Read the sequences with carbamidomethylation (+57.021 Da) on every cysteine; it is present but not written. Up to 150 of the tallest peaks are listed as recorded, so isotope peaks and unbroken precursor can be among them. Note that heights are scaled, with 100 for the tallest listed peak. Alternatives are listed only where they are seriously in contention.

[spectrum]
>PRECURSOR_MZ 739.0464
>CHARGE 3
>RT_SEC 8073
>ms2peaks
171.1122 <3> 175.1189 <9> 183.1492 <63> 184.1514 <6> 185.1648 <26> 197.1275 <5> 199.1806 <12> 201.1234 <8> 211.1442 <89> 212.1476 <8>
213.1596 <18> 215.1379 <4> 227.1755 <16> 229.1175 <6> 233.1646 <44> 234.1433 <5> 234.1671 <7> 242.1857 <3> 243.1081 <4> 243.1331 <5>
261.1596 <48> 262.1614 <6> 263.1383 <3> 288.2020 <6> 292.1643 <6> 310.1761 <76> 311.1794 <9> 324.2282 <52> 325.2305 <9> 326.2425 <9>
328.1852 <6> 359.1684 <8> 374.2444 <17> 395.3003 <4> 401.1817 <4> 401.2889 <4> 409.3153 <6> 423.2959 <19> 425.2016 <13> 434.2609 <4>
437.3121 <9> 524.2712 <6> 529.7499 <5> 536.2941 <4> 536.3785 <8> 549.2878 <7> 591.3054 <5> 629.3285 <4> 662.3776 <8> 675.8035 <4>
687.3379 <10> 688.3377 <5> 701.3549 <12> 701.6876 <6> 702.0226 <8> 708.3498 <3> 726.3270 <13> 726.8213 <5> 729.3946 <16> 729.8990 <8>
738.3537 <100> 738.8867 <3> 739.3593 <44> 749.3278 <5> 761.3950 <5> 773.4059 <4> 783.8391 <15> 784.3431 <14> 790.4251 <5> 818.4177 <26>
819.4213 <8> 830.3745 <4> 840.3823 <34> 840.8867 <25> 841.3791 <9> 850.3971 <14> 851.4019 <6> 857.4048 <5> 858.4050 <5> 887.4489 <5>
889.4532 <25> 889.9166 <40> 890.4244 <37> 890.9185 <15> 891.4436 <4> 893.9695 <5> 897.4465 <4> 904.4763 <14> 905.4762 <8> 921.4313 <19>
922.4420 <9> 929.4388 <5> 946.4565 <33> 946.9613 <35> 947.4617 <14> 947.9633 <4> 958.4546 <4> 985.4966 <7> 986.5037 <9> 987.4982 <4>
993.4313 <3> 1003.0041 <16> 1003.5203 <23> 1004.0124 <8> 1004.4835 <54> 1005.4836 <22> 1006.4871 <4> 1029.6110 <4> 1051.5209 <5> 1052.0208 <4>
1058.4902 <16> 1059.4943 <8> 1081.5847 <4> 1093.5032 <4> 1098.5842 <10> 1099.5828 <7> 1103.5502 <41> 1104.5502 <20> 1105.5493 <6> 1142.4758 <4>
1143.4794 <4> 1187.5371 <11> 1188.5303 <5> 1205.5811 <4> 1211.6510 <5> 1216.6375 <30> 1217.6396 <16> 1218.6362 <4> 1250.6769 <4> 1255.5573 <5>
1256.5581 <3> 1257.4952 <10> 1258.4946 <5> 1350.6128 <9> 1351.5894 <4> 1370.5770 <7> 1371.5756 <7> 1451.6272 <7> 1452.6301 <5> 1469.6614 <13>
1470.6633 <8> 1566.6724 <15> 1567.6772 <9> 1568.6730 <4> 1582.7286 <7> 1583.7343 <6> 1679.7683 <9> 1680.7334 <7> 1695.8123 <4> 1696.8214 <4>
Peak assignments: y2 +YK (310.18); y3 +D (425.20); y4 +V (524.27); y5 +Y (687.34); y6 +Y (850.40); y7 +A (921.43); y8 +H (1058.49); y8 2+ (529.75); y9 +E (1187.54); y10 2+ +Y (675.80); y11 2+ +T (726.33); y12 +D (1566.67); y12 2+ (783.84); y13 +I (1679.77); y13 2+ (840.38); y14 2+ +V (889.92); y15 2+ +I (946.46); y16 2+ +L (1003.00); y17 2+ +P (1051.52); y17 3+ (701.35); b2 +IP (211.14); b3 +L (324.23); b4 +I (437.31); b5 +V (536.38); y2-H2O (292.16); a2 (183.15); a4 (409.32); internal IV-CO (185.16); internal LI-CO (199.18); internal ID-CO (201.12); internal IV (213.16); internal LI (227.18); internal ID (229.12); internal YV (263.14); internal LIV (326.24); internal VID (328.19); internal PLIV (423.30); a2 iso1 (184.15); b2 iso1 (212.15); y2 iso1 (311.18); b3 iso1 (325.23); y5 iso1 (688.34); y17 3+ iso1 (701.69); y17 3+ iso2 (702.02); y12 2+ iso1 (784.34); y13 2+ iso1 (840.89); y6 iso1 (851.40); y14 2+ iso1 (890.42); y14 2+ iso2 (890.92); y7 iso1 (922.44); y15 2+ iso1 (946.96); y15 2+ iso2 (947.46); y15 2+ iso3 (947.96); y17 2+ iso1 (1052.02); y8 iso1 (1059.49); y9 iso1 (1188.53); y12 iso1 (1567.68); y12 iso2 (1568.67)
First choice: IPLIVIDTYEHAYYVDYK (0.99)
Calculated monoisotopic mass: 2214.1249 Da; Backbone bonds with an ion: 16 of 17; Protein: Superoxide dismutase [Fe] (sodB, O67470); Location: 158-175; Species: Aquifex aeolicus; Residues the ladder does not order: Y17-K18

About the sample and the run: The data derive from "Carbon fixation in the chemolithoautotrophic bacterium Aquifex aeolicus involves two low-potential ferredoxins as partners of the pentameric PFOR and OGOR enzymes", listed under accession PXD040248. The sample derives from Aquifex aeolicus. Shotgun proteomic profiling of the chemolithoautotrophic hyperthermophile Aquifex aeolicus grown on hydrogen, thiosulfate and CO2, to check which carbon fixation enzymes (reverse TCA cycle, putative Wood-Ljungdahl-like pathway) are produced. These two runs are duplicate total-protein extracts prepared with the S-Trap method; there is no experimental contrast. Recorded for this sample: strain: VF5; material: cells; medium: SME mineral medium with thiosulfate under H2/CO2; time: late exponential phase; extract: total protein extract (5% SDS), S-Trap digestion. Protease for the digest: trypsin. Setup: Q Exactive, HCD.